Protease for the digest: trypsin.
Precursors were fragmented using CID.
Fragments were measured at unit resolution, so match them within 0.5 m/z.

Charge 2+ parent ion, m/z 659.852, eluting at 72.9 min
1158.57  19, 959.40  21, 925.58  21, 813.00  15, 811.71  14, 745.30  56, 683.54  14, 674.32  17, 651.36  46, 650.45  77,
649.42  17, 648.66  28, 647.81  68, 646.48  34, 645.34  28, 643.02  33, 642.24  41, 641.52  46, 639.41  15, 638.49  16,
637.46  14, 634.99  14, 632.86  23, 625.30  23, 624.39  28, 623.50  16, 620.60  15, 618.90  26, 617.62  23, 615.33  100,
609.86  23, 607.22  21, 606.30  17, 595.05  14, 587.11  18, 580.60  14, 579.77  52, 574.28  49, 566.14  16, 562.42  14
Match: FVIDVAGSQLGAAA - very likely
Molecular formula: C59H95N15O19
Theoretical neutral mass: 1317.6929 Da
Backbone bonds with an ion: 4 of 13
Interpreted peaks:
745.30 → y9
574.28 → b5
645.34 → b6
959.40 → y11
1158.57 → b12
674.32 → y8